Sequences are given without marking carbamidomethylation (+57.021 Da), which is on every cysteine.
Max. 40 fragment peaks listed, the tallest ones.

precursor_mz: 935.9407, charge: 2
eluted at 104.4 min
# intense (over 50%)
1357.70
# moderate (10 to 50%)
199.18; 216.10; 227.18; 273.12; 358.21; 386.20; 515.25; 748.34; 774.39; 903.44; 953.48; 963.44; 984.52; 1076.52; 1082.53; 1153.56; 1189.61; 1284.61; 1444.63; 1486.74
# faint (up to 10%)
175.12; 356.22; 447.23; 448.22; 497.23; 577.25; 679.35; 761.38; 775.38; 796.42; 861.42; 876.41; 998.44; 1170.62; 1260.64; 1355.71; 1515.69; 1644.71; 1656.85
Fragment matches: 175.12 y1+, 199.18 a2+, 216.10 internal-AGS, 227.18 b2+, 273.12 internal-AGSG, 356.22 b3+, 447.23 y5+, 953.48 y9+, 1082.53 y10+, 1153.56 y11+, 1284.61 y12+, 1444.63 y13+, 1515.69 y14+, 1644.71 y15+
Assignment: LIEACMAEPFYVAGSGR - confident, 99%
Mods: only the fixed ones
Molecular formula: C82H127N21O25S2
Calculated monoisotopic mass: 1869.8753 Da
Precursor error: -4.5 ppm
Bond coverage: 9 of 16
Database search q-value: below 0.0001
Neutral mass: 1869.867 Da
Residues the ladder does not order: P9-V12, A13-G16
Further peaks fit a co-eluting peptide: ISTDVGQSVPIPWTASGR (2+), giving 774.39 y7+, 984.52 y9+, 1170.62 y11+, 1355.71 y13+

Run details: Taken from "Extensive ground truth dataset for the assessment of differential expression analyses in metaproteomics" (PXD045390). Digestion protease: trypsin. Data were collected with HCD fragmentation on Orbitrap Exploris 480.